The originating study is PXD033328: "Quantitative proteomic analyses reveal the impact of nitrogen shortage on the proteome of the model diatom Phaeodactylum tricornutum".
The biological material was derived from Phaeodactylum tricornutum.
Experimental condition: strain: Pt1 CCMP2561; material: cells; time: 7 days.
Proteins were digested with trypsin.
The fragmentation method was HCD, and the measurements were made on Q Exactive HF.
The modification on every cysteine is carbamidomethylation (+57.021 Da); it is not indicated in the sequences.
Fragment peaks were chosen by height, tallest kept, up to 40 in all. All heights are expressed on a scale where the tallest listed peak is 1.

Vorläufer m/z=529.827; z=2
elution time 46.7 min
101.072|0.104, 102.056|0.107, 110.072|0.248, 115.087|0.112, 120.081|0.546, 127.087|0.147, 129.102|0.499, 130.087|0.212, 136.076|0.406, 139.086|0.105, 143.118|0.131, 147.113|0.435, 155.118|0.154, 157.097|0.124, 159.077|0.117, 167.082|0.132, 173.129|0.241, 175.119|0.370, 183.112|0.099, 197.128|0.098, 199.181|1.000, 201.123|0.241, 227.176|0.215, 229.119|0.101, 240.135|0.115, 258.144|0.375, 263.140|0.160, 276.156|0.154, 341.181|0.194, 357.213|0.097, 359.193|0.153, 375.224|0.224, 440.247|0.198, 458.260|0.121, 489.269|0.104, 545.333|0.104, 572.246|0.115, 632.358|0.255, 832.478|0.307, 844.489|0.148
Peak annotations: 199.18 [a2] | 129.10 [y1-18] | 147.11 [y1] | 258.14 [y2-18] | 832.48 [y8] | 632.36 [y6] | 375.22 [y3] | 227.18 [b2] | 130.09 [y1-17] | 276.16 [y2] | 359.19 [int TVSA] | 102.06 [E immonium] | 545.33 [y5] | 357.21 [y3-18]
Proposed peptide: LITVSAVVEK
Match probability: 99%
Molecular formula: C48H87N11O15 | Monoisotopic mass: 1057.6383 Da | Matched intensity: 47% | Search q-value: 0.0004 | Protein: 40S ribosomal protein S25 (PTTT1_LOCUS7394, A0A8J9X164) | Position in protein: 59-68 | Protein's organism: Phaeodactylum tricornutum | Neutral mass: 1057.639 Da